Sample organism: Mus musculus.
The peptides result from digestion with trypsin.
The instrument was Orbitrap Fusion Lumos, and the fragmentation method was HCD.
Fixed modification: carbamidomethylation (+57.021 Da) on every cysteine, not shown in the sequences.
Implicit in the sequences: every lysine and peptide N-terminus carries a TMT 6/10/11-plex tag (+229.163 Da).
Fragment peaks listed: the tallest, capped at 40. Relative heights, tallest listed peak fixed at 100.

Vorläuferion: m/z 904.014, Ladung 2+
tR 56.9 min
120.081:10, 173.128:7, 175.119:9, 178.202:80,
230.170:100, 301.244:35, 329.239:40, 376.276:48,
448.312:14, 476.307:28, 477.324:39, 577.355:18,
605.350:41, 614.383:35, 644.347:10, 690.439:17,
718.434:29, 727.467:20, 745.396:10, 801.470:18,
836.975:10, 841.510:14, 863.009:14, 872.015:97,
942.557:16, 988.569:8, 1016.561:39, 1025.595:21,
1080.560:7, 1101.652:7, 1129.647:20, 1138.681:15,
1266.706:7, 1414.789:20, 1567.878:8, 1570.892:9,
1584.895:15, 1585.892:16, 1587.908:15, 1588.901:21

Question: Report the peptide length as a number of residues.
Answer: It contains 11 residues.

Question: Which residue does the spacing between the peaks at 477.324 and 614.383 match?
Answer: For a gap of 137.059, the match is histidine (H), with residue mass 137.059.

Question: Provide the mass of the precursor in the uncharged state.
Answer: It is 1806.013 Da, since (m/z − 1.00728) × 2 gives that value.

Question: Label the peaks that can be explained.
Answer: immonium F at 120.081 | tag ion at 230.170 | a1 at 301.244 | b1 at 329.239 | y1 at 376.276 | a2 at 448.312 | b2 at 476.307 | y2 at 477.324 | a3 at 577.355 | b3 at 605.350 | y3 at 614.383 | a4 at 690.439 | b4 at 718.434 | y4 at 727.467 | b5-CH4SO at 801.470 | y5 at 841.510 | parent-CH4SO++ at 872.015 | y6 at 942.557 | b7-CH4SO at 1016.561 | y7-CH4SO at 1025.595 | b7 at 1080.560 | b8-CH4SO at 1129.647 | y8-CH4SO at 1138.681 | b9-CH4SO at 1266.706 | y10-CH4SO at 1414.789

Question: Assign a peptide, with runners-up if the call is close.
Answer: VFELM[+15.9949]TNLHTK
Chance of being right: 99%
Other contenders: none found

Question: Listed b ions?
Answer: b1, b2, b3, b4 and b7.

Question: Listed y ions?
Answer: y1, y2, y3, y4, y5 and y6.